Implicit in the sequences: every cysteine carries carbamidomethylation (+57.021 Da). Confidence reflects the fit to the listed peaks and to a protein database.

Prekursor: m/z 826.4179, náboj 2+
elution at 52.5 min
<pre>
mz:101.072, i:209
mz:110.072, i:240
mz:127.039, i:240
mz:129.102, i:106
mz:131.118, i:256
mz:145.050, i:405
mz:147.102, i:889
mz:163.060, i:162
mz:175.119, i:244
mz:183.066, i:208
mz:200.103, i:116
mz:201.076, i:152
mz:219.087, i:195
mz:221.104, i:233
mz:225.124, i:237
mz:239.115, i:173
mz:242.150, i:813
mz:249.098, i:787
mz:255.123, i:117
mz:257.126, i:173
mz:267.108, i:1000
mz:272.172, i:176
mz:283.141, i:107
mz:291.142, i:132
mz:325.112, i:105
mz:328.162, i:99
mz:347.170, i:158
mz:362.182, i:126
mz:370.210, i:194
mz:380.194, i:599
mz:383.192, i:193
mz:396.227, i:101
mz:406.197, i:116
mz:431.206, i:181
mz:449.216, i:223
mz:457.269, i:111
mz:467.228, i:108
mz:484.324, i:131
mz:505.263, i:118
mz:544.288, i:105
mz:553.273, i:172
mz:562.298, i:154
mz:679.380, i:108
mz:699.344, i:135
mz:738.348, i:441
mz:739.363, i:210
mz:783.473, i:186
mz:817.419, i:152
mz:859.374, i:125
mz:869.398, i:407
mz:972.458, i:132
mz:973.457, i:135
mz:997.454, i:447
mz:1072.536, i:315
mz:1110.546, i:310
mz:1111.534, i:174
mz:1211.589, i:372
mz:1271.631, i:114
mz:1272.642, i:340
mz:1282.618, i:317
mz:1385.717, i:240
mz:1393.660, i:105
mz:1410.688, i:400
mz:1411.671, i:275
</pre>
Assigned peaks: 242.150 = b2 | 997.454 = y8 | 738.348 = y6 | 869.398 = y7 | 1410.688 = y12 | 1211.589 = y10 | 1282.618 = y11 | 1110.546 = y9 | 175.119 = y1 | 225.124 = b2-NH3 | 449.216 = y3-NH3 | 101.072 = imm Q | 370.210 = b3 | 553.273 = y4 | 817.419 = precursor-H2O^2+ | 1393.660 = y12-NH3 | 328.162 = QQA internal
Hits:
  IQQATLQMGQSQYR, 99%
Molecular formula: C69H114N22O23S | Monoisotopic mass: 1650.8148 Da | Precursor mass error: +3.9 ppm | Bond coverage: 9 of 13 | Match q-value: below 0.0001 | Protein: Cilia- and flagella-associated protein 58 (CFAP58, A8HUA1) | Species: Chlamydomonas reinhardtii | Neutral mass: 1650.821 Da | Stretches of unproven order: I1-Q2, G9-Q10, S11-Y13
Probably mixed in: EHLSIVICGHVDSGK/2 at m/z 825.92, with 267.108 = b2 | 380.194 = b3 | 406.197 = y4 | 467.228 = b4 | 505.263 = y5 | 679.380 = b6 | 699.344 = y7 | 859.374 = y8 | 972.458 = y9

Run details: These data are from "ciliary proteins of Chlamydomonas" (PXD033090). Species sampled: Chlamydomonas reinhardtii. Protease used: trypsin. The instrument was Q Exactive HF, and the fragmentation method was HCD.